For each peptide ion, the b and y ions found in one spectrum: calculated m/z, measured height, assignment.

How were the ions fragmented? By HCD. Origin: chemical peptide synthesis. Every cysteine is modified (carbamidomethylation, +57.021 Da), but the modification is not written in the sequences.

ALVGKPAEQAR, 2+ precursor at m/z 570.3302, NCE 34
{175.119, 30} <y1>
{185.128, 260} <b2>
{284.197, 30} <b3>
{336.177, 70} <y6^2+>
{341.218, 20} <b4>
{374.215, 40} <y3>
{400.225, 30} <y7^2+>
{428.735, 40} <y8^2+>
{478.270, 80} <y9^2+>
{503.257, 20} <y4>
{534.812, 20} <y10^2+>
{574.294, 40} <y5>
{671.347, 999} <y6>
{799.442, 50} <y7>
{856.464, 320} <y8>
{955.532, 130} <y9>

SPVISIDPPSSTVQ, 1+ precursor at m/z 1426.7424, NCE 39
{147.076, 30} <y1>
{185.092, 609} <b2>
{246.145, 40} <y2>
{284.160, 999} <b3>
{397.245, 260} <b4>
{484.277, 110} <b5>
{618.309, 120} <y6>
{715.362, 839} <y7>
{1280.673, 40} <b13>

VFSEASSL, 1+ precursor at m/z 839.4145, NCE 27
{132.102, 30} <y1>
{219.134, 150} <y2>
{247.144, 999} <b2>
{306.166, 300} <y3>
{334.176, 649} <b3>
{377.203, 290} <y4>
{463.219, 619} <b4>
{534.256, 969} <b5>
{593.278, 579} <y6>
{621.288, 330} <b6>
{708.320, 170} <b7>
{740.346, 80} <y7>

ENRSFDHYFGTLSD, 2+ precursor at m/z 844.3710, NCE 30
{400.194, 40} <b3>
{443.694, 529} <b7^2+>
{487.226, 30} <b4>
{492.230, 50} <y5>
{525.225, 460} <b8^2+>
{598.760, 250} <b9^2+>
{627.270, 999} <b10^2+>
{634.294, 60} <b5>
{639.298, 140} <y6>
{749.321, 410} <b6>
{779.850, 40} <y13^2+>
{802.362, 50} <y7>
{886.380, 400} <b7>
{939.421, 60} <y8>
{1049.443, 270} <b8>
{1054.448, 10} <y9>
{1196.512, 140} <b9>
{1253.533, 50} <b10>

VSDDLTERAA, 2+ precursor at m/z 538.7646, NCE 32
{187.108, 240} <b2>
{302.135, 30} <b3>
{417.162, 70} <b4>
{530.246, 20} <b5>
{547.283, 290} <y5>
{660.367, 320} <y6>
{775.394, 370} <y7>
{890.421, 739} <y8>
{916.437, 20} <b8>
{977.453, 999} <y9>

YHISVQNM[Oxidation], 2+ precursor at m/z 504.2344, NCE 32
{166.053, 709} <y1>
{280.096, 380} <y2>
{301.130, 999} <b2>
{364.690, 50} <b6^2+>
{414.214, 609} <b3>
{421.711, 20} <b7^2+>
{422.703, 20} <y7^2+>
{501.246, 260} <b4>
{600.314, 230} <b5>
{728.373, 200} <b6>
{842.416, 70} <b7>
{844.398, 110} <y7>